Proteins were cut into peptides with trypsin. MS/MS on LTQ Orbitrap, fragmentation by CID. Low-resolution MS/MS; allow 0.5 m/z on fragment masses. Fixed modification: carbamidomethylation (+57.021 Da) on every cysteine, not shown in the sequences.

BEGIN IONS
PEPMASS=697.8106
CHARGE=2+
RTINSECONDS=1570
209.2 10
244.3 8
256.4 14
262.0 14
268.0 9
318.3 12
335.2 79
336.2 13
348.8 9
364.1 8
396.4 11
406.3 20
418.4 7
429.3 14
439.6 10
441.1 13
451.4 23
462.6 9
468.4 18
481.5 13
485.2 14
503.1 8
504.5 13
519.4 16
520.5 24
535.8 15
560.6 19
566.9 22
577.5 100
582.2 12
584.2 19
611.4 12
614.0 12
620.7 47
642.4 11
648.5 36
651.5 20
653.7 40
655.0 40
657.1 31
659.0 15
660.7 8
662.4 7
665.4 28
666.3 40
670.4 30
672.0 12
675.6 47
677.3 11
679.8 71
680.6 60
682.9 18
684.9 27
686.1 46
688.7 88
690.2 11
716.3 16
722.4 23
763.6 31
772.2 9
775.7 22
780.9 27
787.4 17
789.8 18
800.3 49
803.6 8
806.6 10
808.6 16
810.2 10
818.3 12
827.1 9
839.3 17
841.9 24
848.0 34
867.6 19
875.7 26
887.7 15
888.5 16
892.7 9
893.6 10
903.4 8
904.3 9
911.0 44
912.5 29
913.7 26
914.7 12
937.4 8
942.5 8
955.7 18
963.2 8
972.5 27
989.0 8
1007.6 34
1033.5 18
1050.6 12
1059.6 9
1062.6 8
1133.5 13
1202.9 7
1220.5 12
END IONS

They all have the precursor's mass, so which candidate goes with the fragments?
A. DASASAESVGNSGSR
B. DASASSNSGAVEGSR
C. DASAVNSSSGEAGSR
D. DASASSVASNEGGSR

A; DASASAESVGNSGSR.

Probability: 0.99
Explained peaks:
y(2)	262.0
y(4)	406.3
b(6)-H2O	485.2
b(6)	503.1
y(6)	577.5
parent-H2O 2+	688.7
y(8)	763.6
b(9)-H2O	800.3
b(9)	818.3
y(10)	963.2
y(11)	1050.6
b(13)	1133.5
b(14)	1220.5